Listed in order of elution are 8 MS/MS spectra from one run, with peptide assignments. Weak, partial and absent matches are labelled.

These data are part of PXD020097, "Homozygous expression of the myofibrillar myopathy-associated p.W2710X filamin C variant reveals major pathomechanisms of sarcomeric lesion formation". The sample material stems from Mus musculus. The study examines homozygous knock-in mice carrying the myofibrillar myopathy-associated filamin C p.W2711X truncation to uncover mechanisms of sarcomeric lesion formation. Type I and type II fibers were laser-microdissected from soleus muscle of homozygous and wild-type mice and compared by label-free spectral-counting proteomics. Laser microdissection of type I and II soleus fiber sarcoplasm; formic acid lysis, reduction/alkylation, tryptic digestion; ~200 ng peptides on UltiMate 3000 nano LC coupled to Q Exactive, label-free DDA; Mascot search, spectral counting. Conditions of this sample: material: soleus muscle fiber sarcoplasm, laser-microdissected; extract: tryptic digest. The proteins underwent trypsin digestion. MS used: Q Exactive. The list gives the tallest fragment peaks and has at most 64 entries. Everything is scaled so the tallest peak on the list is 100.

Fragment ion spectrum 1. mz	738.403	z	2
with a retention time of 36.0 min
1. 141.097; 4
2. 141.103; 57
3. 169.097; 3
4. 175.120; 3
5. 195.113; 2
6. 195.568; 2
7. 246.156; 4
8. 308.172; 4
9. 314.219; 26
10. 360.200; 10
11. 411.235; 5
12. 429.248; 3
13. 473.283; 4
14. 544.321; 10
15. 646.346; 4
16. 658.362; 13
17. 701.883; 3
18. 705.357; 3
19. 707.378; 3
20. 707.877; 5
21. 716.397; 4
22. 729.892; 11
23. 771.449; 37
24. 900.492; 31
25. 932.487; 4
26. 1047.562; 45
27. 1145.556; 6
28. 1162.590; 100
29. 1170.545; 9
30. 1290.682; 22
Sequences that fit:
1) [Carbamidomethyl]-KKDFELNALNAR, probability 0.85
2) none of these, probability 0.15
Theoretical neutral mass: 1474.7892 Da
Share of listed intensity explained: 77%
From protein: Myosin-7 (Myh7, Q91Z83)
Taxon: Mus musculus
Assigned peaks: 1162.590: y10, 1047.562: y9, 771.449: y7, 900.492: y8, 314.219: b2, 1290.682: y11, 658.362: y6, 729.892: precursor-17^2, 360.200: y3, 544.321: y5, 1145.556: y10-17, 411.235: b3-18, 473.283: y4, 246.156: y2, 932.487: b7, 705.357: b5, 175.120: y1, 429.248: b3

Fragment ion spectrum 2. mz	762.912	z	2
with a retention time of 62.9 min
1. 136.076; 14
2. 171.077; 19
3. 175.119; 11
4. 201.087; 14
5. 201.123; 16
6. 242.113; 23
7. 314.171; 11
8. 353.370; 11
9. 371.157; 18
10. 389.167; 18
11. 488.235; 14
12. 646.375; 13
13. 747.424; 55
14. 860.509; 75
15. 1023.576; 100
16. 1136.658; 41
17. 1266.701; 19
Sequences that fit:
1) STAELYLTTK[Formyl]EIK, probability 0.30
2) STAELYLTTKEIK[Formyl], probability 0.05
3) none of these, probability 0.65
Too few site-determining ions to place the modification firmly.
Assigned peaks for the first candidate: 1023.576: y8, 860.509: y7, 747.424: y6, 1136.658: y9, 242.113: b3-18, 171.077: b2-18, 371.157: b4-18, 389.167: b4, 201.087: AE internal, 136.076: imm. Y, 488.235: TTK[Formyl]E internal, 646.375: y5, 314.171: AEL internal

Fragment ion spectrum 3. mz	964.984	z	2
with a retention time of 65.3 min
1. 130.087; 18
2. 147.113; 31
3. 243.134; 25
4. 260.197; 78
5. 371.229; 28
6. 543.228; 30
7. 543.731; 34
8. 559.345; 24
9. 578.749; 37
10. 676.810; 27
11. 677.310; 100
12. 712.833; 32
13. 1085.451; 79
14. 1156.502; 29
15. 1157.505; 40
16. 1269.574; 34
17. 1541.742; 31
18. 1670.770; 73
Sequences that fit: unknown

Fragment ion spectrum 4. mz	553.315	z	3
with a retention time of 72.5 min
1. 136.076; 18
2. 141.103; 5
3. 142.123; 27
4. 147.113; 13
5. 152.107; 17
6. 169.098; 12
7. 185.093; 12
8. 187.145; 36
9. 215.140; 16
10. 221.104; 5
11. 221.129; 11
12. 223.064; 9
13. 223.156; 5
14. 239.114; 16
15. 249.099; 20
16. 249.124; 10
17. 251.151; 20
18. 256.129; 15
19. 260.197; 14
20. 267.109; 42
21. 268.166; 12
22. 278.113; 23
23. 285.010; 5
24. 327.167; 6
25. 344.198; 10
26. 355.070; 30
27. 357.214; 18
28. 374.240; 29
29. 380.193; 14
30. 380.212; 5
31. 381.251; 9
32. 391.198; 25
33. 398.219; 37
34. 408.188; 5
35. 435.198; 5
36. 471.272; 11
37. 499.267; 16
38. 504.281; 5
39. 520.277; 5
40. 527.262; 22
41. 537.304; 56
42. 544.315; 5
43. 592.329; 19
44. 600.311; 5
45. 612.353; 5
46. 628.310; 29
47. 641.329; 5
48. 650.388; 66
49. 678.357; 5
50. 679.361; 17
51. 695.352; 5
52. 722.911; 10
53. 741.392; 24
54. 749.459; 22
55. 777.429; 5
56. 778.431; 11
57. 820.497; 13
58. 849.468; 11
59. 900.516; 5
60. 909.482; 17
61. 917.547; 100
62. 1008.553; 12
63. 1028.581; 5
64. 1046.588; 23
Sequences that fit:
1) LTFLHEPAVLYNLK, probability 0.99
Theoretical neutral mass: 1656.9239 Da
Share of listed intensity explained: 77%
Assigned peaks: 917.547: y8, 650.388: y5, 537.304: y4, 267.109: HE internal, 398.219: FLH internal, 187.145: a2, 374.240: y3, 391.198: LYN internal, 741.392: b6, 278.113: YN internal, 1046.588: y9, 527.262: FLHE internal, 749.459: y6, 251.151: LH internal, 249.099: HE-18 internal, 592.329: y10^2, 136.076: imm. Y, 357.214: y3-17, 909.482: b8, 499.267: TFLH internal, 215.140: b2, 239.114: HE-28 internal, 380.193: LHE internal, 260.197: y2, 820.497: y7, 147.113: y1, 268.166: PAV internal, 169.098: PA internal, 1008.553: b9, 221.129: TF-28 internal, 249.124: TF internal, 344.198: b3-18, 381.251: PAVL internal, 141.103: PA-28 internal, 504.281: LYNL internal, 435.198: HEPA internal, 520.277: y4-17, 612.353: b5, 1028.581: y9-18, 544.315: PAVLY internal, 223.156: LH-28 internal, 900.516: y8-17

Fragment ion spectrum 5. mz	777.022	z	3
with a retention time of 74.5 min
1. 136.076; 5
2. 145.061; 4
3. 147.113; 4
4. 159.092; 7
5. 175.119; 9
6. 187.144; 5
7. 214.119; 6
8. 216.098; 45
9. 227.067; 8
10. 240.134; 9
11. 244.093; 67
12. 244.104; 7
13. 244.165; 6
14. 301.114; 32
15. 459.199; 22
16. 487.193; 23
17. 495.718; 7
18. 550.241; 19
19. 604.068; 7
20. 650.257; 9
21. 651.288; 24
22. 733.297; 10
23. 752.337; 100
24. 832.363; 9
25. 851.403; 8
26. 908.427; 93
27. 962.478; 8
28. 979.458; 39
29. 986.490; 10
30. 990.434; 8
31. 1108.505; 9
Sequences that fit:
1) [Carbamidomethyl]-DAGWYTVSAVNEAGVTTC[Carbamidomethyl]NTR, probability 0.70
2) none of these, probability 0.30
Assigned peaks: 752.337: y6, 908.427: y8, 244.093: b2, 216.098: a2, 979.458: y9, 301.114: b3, 651.288: y5, 487.193: b4, 459.199: a4, 550.241: y4, 733.297: b6-18, 832.363: b7-18, 650.257: b5, 1108.505: y10, 175.119: y1, 990.434: b9-18, 851.403: y7, 159.092: imm. W, 214.119: VN internal, 136.076: imm. Y, 145.061: a1

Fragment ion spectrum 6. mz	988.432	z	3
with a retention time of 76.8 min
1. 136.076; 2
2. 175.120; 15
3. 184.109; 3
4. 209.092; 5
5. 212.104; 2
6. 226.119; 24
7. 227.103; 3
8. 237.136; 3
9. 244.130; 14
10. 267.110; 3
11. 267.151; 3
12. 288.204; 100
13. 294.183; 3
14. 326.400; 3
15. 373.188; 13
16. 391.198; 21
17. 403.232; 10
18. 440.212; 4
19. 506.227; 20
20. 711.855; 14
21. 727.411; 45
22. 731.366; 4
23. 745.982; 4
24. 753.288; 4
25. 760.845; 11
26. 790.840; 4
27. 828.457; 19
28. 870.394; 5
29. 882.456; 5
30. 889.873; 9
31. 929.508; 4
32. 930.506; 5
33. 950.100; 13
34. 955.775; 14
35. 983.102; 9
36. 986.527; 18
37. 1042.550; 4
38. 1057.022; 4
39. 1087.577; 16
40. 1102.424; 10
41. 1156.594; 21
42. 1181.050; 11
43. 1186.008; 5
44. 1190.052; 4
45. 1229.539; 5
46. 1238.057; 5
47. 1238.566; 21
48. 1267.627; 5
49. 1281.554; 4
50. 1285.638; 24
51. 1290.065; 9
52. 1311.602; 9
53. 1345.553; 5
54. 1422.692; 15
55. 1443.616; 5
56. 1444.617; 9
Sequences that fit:
1) DKFDSC[Carbamidomethyl]SFDLEVHES[Phospho]TGTTPNIDIR, probability 0.98
Theoretical neutral mass: 2962.2692 Da
Share of listed intensity explained: 81%
From protein: Myosin-binding protein C, slow-type (Mybpc1, A0A571BEN1)
Taxon: Mus musculus
Assigned peaks: 288.204: y2, 727.411: y6, 226.119: b2-18, 1285.638: y12-98, 391.198: b3, 1156.594: y11-98, 506.227: b4, 828.457: y7, 986.527: y9, 1087.577: y10, 175.120: y1, 1422.692: y13-98, 244.130: b2, 711.855: y13-98^2, 955.775: precursor-98^3, 373.188: b3-18, 760.845: y13^2, 403.232: y3, 1102.424: b9, 1444.617: b12+i, 1311.602: y23-98^2, 889.873: b15-98^2, 1443.616: b12, 1186.008: y20^2, 1229.539: y21^2, 882.456: y16-98^2, 1238.057: y22-98^2, 1057.022: y19-98^2, 440.212: PNID internal, 929.508: y8, 753.288: b6, 790.840: b13^2, 184.109: PN-28 internal, 227.103: b2-17, 237.136: VH internal, 267.110: HE internal, 212.104: PN internal

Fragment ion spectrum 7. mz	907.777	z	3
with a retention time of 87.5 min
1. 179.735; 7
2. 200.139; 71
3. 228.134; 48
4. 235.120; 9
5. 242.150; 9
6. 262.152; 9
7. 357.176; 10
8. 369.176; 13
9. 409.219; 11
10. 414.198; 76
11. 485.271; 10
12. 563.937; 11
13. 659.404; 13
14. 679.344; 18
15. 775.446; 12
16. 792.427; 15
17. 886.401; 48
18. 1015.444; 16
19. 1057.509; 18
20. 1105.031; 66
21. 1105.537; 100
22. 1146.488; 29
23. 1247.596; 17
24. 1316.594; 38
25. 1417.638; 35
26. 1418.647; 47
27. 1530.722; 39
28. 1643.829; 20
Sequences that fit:
1) [Carbamidomethyl]-VAEGVPTTEHLLTGLMEGQEYSFR, probability 0.70
2) none of these, probability 0.30
Assigned peaks: 1105.537: y19^2+i, 414.198: b4, 200.139: a2, 1105.031: y19^2, 228.134: b2, 886.401: y7, 1418.647: y12+i, 1530.722: y13, 1316.594: y11, 1417.638: y12, 1146.488: y9, 679.344: PTTEHL internal, 1247.596: y22^2, 1015.444: y8, 409.219: y3, 357.176: b3

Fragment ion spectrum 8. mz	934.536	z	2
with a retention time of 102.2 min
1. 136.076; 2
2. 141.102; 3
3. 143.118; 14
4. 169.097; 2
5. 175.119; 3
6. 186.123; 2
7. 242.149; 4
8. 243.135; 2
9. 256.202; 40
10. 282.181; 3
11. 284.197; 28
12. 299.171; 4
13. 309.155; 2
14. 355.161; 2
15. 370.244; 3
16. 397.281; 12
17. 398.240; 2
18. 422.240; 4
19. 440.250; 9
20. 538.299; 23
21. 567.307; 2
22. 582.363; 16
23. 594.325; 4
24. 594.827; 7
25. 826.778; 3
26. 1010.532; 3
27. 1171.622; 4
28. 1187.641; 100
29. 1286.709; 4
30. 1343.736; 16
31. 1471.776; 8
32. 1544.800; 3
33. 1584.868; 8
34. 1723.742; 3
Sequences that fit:
1) [Carbamidomethyl]-LLLQGVPPNIIDSYLR, probability 0.40
2) none of these, probability 0.60
Assigned peaks: 1187.641: y10, 256.202: a2, 284.197: b2, 538.299: y4, 1343.736: y12, 582.363: b5, 143.118: a1, 397.281: b3, 1584.868: y14, 594.325: y10^2, 1286.709: y11, 422.240: PPNI internal, 242.149: LQ internal, 299.171: LQG internal, 175.119: y1, 398.240: LQGV internal, 309.155: PPN internal, 136.076: imm. Y